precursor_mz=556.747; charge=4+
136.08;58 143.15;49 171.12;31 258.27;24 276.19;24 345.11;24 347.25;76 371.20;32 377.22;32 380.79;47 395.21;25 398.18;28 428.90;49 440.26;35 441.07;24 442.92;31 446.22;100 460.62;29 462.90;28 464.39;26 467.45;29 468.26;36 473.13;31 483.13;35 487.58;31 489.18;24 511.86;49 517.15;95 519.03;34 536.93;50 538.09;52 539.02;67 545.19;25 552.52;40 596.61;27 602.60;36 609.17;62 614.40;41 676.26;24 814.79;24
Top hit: VADPDHDHTGFLT[+79.9663]EYVATR, fair; else VADPDHDHT[+79.9663]GFLTEYVATR, speculative; else VADPDHDHTGFLTEY[+79.9663]VATR, speculative
Species: Mus musculus | Precursor neutral mass: 2222.959 Da
Fragment matches, assuming the first:
imm. Y 136.08
a2 143.15
b2 171.12
a3 or y2-H2O 258.27
y2 276.19
y3 347.25
b11^3 398.18
y4 446.22
parent-H2O^4 552.52
b11^2 596.61
y5 609.17
y14-H3PO4^2 814.79

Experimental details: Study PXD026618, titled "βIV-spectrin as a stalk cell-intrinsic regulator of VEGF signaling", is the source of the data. Taxon: Mus musculus. The sample: material: endothelial cells; extract: phosphopeptide enrichment, Fe-NTA. For these measurements the instrument was Orbitrap Fusion Lumos. Fragments were measured at unit resolution, so match them within 0.5 m/z.